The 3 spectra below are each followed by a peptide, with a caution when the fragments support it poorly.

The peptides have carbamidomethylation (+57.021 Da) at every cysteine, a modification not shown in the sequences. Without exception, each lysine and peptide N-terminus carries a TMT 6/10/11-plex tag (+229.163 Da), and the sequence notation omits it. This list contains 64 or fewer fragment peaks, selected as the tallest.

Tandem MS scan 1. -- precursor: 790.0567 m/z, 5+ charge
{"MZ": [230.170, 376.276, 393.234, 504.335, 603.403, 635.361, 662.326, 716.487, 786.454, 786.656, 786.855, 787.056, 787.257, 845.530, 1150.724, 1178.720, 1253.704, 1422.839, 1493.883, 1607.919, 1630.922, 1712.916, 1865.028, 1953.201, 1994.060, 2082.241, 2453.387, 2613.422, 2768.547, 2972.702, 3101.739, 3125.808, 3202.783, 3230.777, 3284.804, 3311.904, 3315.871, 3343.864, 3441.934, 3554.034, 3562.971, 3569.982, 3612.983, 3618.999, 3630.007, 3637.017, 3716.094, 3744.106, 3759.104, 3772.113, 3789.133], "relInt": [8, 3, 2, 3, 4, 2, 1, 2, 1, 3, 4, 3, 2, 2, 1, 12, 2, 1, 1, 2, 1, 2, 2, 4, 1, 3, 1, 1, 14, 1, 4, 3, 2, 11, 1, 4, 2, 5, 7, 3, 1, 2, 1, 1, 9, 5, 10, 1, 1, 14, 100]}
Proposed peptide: YLESVKPFANQEEYKKTEEIVQK (prob. 99%)
PTMs: only the fixed ones | Calculated monoisotopic mass: 3945.2477 Da | Order not shown by the fragments: L2-E3, S4-V5, P7-F8, Q11-E12, Y14-T17
Annotated peaks: 376.276 [y1]; 504.335 [y2]; 603.403 [y3]; 716.487 [y4]; 845.530 [y5]; 1953.201 [y10]; 2082.241 [y11]; 2453.387 [y14]; 2768.547 [y17]; 3125.808 [y18]; 3311.904 [y20]; 3554.034 [y22]; 393.234 [b1]; 635.361 [b3]; 1178.720 [b6]; 1422.839 [b8]; 1493.883 [b9]; 1607.919 [b10]; 1865.028 [b12]; 1994.060 [b13]; 2972.702 [b17]; 3101.739 [b18]; 3230.777 [b19]; 3343.864 [b20]; 1253.704 [y15-H2O^2]; 1150.724 [a6]; 3202.783 [a19]; 3315.871 [a20]; 786.454 [prec-H2O^5]; 786.656 [prec-NH3^5]; 230.170 [cleaved tag]; 786.855 [prec-NH3^5 13C]; 787.056 [prec-NH3^5 13C2]; 787.257 [prec-NH3^5 13C3]

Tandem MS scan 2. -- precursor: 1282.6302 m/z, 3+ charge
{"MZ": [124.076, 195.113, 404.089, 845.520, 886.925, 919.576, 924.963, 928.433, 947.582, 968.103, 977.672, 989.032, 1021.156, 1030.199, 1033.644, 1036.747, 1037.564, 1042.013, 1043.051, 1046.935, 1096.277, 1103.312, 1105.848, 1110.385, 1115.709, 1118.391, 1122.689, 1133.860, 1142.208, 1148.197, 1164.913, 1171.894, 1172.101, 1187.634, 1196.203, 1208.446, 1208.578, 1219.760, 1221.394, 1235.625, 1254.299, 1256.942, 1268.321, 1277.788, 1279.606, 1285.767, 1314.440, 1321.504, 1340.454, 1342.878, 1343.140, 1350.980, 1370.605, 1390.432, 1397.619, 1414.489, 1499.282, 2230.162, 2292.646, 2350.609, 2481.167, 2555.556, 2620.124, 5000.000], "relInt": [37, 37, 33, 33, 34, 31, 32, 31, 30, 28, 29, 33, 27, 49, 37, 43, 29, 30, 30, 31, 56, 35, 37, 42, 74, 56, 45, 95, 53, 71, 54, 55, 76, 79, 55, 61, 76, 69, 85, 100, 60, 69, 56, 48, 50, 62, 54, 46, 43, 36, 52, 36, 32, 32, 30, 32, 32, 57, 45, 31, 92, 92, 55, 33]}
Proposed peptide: unidentified

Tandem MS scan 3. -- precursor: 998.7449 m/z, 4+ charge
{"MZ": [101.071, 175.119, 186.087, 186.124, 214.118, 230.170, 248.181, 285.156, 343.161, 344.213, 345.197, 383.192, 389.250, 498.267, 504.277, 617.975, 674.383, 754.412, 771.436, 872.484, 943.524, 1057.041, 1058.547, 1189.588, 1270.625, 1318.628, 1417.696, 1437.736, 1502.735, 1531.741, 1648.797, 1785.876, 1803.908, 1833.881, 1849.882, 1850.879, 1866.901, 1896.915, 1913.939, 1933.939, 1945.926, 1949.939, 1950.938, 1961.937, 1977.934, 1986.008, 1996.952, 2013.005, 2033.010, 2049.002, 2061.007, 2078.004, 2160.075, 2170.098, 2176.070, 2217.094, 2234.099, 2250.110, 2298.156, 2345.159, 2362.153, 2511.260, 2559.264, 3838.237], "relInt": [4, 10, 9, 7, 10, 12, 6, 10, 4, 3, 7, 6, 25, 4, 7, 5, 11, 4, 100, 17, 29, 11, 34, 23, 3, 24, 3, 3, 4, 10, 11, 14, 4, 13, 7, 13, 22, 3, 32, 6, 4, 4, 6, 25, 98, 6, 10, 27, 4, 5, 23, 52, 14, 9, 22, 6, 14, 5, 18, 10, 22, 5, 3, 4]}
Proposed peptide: NHEEEM[Oxidation]KEFSNQVVGQVNVEMDATPGIDLTR via the M+1 peak (prob. 90%)
PTMs: oxidation on M6 | Calculated monoisotopic mass: 3989.9505 Da | Order not shown by the fragments: H2-F9, S10-N11, G15-V17, G26-I27, L29-T30
Annotated peaks: 175.119 [y1]; 389.250 [y3]; 504.277 [y4]; 674.383 [y6]; 771.436 [y7]; 872.484 [y8]; 943.524 [y9]; 1058.547 [y10]; 1189.588 [y11]; 1318.628 [y12]; 1417.696 [y13]; 1531.741 [y14]; 344.213 [b1]; 1648.797 [b9]; 1849.882 [b11]; 1977.934 [b12]; 2176.070 [b14]; 186.124 [y3-H2O^2]; 754.412 [y7-NH3]; 1437.736 [b8-CH4SO]; 1785.876 [b11-CH4SO]; 1913.939 [b12-CH4SO]; 2013.005 [b13-CH4SO]; 1949.939 [a12]; 186.087 [internal-GQ]; 214.118 [internal-VN]; 285.156 [internal-VGQ]; 343.161 [internal-NVE]; 383.192 [internal-PGID]; 101.071 [imm. Q]; 230.170 [cleaved tag]; 1850.879 [b11 13C]; 1950.938 [a12 13C]

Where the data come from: The sample material stems from Homo sapiens. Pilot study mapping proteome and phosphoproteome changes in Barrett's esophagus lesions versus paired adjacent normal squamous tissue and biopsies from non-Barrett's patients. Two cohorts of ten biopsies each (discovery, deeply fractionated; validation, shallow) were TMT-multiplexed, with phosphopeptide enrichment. The protein sample was treated with trypsin for digestion. Instrument | Q Exactive HF-X. Fragments with a clear isotope pattern were recalculated as singly charged ions.